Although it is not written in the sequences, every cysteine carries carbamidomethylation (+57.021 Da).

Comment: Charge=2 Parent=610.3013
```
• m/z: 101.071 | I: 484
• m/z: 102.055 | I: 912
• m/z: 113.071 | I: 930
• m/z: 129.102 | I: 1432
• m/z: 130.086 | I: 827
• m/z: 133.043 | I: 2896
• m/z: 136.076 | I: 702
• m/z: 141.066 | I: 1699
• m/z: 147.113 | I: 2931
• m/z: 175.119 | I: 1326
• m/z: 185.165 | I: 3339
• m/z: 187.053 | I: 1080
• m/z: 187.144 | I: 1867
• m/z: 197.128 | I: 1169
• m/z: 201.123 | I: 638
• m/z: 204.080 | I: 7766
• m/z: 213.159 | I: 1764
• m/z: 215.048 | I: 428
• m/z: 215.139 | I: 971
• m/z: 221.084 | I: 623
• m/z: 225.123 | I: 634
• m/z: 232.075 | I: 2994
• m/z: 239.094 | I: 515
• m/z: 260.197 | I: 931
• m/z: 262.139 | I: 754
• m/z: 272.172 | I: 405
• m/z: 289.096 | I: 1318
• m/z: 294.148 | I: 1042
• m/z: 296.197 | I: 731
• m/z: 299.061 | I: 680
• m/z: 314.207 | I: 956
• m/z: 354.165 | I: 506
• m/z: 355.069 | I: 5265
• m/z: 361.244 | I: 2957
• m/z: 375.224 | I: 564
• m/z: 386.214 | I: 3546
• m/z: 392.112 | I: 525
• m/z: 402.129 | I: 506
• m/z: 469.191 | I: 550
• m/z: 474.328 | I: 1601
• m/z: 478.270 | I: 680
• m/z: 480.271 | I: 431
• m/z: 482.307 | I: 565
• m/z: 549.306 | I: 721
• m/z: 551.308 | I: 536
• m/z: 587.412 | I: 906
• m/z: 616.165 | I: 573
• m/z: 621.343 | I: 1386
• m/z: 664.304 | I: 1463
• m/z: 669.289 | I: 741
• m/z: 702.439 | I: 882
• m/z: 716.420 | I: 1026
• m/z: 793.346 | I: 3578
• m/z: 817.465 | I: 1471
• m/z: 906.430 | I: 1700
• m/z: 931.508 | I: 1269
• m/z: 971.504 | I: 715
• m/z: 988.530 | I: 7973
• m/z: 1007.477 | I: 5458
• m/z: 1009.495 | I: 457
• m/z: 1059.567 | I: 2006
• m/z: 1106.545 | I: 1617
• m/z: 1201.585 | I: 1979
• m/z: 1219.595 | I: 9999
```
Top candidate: CAGNDDIITLK - 0.65; CAGNDDIITIK - 0.35
Ion assignments (first sequence): prec at 1219.595; y9 at 988.530; a2 at 204.080; b2 at 232.075; y3 at 361.244; y1 at 147.113; a1 at 133.043; y10 at 1059.567; y4 at 474.328; y7 at 817.465; y1-H2O at 129.102; b3 at 289.096; y8 at 931.508; y2 at 260.197; y5 at 587.412; y6 at 702.439; y1-NH3 at 130.086; y9-NH3 at 971.504; b6-NH3 at 616.165

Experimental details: Species sampled: Nicotiana benthamiana. Experimental condition: material: leaf nuclear fractions and isolated Cajal bodies; extract: fluorescence-activated sorted nuclei and particles, crosslink reversed; method: label-free, Orbitrap Exploris 480, top20 HCD; pooled peak list. Digestion enzyme: trypsin. Note that fragments of known charge are reported as if singly charged.